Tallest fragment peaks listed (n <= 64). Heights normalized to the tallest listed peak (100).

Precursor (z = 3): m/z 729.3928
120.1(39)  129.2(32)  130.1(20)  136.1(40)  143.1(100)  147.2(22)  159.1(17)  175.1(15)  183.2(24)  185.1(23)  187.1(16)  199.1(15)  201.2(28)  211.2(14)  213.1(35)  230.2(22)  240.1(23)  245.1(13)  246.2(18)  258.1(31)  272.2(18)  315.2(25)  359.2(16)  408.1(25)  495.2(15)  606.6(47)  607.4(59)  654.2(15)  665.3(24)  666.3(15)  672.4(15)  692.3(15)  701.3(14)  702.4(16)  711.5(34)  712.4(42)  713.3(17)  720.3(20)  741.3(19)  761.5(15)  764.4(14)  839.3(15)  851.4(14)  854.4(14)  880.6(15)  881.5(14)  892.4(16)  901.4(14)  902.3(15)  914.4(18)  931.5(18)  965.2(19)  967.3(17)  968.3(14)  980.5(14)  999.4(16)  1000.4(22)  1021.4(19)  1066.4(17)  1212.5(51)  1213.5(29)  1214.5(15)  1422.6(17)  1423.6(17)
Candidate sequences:
1) (+57.02)-LSYEDVPIPDVGKEEVLVK [doubtful, 25%]
2) LSYE(+57.02)DVPIPDVGKEEVLVK [doubtful, 25%]
3) LSYED(+57.02)VPIPDVGKEEVLVK [doubtful, 20%]
4) something else [doubtful, 30%]
Precursor neutral mass: 2185.157 Da
Fragment assignments for the first candidate:
120.1(39)[none]  129.2(32)[y_1-H2O]  130.1(20)[none]  136.1(40)[imm(Y)]  143.1(100)[a_1]  147.2(22)[y_1]  159.1(17)[none]  175.1(15)[none]  183.2(24)[none]  185.1(23)[none]  187.1(16)[none]  199.1(15)[none]  201.2(28)[none]  211.2(14)[none]  213.1(35)[none]  230.2(22)[a_2]  240.1(23)[b_2-H2O]  245.1(13)[none]  246.2(18)[y_2]  258.1(31)[b_2]  272.2(18)[none]  315.2(25)[none]  359.2(16)[y_3]  408.1(25)[none]  495.2(15)[none]  606.6(47)[y_11++]  607.4(59)[none]  654.2(15)[none]  665.3(24)[b_5]  666.3(15)[none]  672.4(15)[none]  692.3(15)[none]  701.3(14)[none]  702.4(16)[none]  711.5(34)[none]  712.4(42)[y_13++]  713.3(17)[none]  720.3(20)[none]  741.3(19)[none]  761.5(15)[y_14++]  764.4(14)[b_6]  839.3(15)[none]  851.4(14)[none]  854.4(14)[none]  880.6(15)[none]  881.5(14)[none]  892.4(16)[none]  901.4(14)[y_8]  902.3(15)[none]  914.4(18)[b_16++]  931.5(18)[none]  965.2(19)[y_17++]  967.3(17)[none]  968.3(14)[none]  980.5(14)[none]  999.4(16)[none]  1000.4(22)[none]  1021.4(19)[none]  1066.4(17)[none]  1212.5(51)[y_11]  1213.5(29)[y_11 isotope]  1214.5(15)[none]  1422.6(17)[y_13]  1423.6(17)[y_13 isotope]

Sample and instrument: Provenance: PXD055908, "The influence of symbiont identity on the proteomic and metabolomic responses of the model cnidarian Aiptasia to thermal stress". The specimen is from Exaiptasia diaphana. For digestion, trypsin was used. The measurements used Orbitrap Fusion Lumos as the mass spectrometer and HCD for fragmentation. Expect fragment mass errors of up to 0.5 m/z.